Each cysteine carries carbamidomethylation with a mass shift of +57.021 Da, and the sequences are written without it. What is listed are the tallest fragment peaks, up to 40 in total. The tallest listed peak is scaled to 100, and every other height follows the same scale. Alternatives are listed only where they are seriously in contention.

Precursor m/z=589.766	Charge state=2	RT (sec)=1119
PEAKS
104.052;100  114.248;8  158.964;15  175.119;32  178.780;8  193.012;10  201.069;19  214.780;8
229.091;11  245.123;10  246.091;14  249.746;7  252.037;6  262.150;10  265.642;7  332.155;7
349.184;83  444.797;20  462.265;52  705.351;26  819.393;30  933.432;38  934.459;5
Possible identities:
1. MNNNNEISSR (high)
Modified residues: none | Molecular formula: C44H75N17O19S | Bond coverage: 7 of 9 | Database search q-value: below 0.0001 | From protein: Peptidase S24 (FUT82_12545, A0AAE6IWX2) | Residues whose order the peaks leave open: M1-N2, N5-E6
Explained peaks:
ion	m/z
Imm-M	104.052
y1	175.119
int NN	229.091
y2-NH3	245.123
b2	246.091
y2	262.150
y3-NH3	332.155
y3	349.184
y4	462.265
y6	705.351
y7	819.393
y8	933.432

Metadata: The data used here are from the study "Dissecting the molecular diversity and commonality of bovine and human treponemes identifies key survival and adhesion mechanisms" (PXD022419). Sample details: material: cell pellet. The protease used was trypsin. These spectra were measured on Q Exactive.